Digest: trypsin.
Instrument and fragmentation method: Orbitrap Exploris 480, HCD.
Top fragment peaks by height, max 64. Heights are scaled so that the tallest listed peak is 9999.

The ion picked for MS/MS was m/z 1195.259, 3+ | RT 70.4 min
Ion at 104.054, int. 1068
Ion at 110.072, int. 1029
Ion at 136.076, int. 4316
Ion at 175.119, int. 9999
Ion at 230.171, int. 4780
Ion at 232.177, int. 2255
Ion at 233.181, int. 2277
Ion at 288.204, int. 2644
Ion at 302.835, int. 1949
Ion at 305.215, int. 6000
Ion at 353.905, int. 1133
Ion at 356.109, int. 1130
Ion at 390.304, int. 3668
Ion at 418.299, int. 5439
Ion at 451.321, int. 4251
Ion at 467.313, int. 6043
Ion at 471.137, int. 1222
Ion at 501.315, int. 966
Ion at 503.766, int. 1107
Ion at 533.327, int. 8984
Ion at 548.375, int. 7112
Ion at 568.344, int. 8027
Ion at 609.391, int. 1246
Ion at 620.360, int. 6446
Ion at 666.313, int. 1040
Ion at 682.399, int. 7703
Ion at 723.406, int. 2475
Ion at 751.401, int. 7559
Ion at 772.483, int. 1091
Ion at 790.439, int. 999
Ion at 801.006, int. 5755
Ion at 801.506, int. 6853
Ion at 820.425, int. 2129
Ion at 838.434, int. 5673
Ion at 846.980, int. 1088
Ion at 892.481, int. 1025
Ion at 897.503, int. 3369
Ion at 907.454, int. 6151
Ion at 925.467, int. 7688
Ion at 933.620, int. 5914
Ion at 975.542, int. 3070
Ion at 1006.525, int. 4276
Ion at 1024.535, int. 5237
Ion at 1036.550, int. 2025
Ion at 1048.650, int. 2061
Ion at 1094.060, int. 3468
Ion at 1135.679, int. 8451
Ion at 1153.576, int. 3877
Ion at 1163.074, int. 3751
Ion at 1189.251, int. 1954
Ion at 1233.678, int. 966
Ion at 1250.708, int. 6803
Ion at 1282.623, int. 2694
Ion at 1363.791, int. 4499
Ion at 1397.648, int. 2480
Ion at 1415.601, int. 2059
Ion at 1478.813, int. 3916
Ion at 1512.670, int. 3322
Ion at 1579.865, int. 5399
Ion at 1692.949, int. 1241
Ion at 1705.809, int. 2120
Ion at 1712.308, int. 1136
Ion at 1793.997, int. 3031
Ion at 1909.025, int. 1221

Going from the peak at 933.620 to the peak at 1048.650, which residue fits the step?
A gap of 115.030 fits aspartate (D), residue mass 115.027.

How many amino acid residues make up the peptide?
The peptide is 26 residues long.

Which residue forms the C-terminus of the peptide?
Arginine, i.e. R.

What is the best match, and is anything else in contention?
1. [TMTpro]-LDSMSSVEEDDYDTLTDIDSDK[TMTpro]NVIR (0.99)

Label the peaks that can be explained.
* 104.05 = M immonium
* 136.08 = Y immonium
* 175.12 = y1
* 288.20 = y2
* 305.22 = intact tag
* 390.30 = a1
* 418.30 = b1
* 467.31 = y5^2
* 501.32 = y4
* 533.33 = b2
* 568.34 = y7^2
* 620.36 = b3
* 682.40 = y9^2
* 723.41 = a4
* 751.40 = b4
* 790.44 = y11^2
* 820.43 = b5-H2O
* 838.43 = b5
* 846.98 = y12^2
* 897.50 = y13^2
* 907.45 = b6-H2O
* 925.47 = b6
* 933.62 = y5
* 1006.53 = b7-H2O
* 1024.54 = b7
* 1036.55 = y15^2
* 1048.65 = y6
* 1094.06 = y16^2
* 1135.68 = y7
* 1153.58 = b8
* 1189.25 = precursor-H2O^3
* 1233.68 = y8-NH3
* 1250.71 = y8
* 1282.62 = b9
* 1363.79 = y9
* 1397.65 = b10
* 1478.81 = y10
* 1512.67 = b11
* 1579.87 = y11
* 1692.95 = y12
* 1794.00 = y13
* 1909.03 = y14

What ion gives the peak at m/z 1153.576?
The ion observed at m/z 1153.576 is b8. It represents the first 8 residues (LDSMSSVE), charge 1+.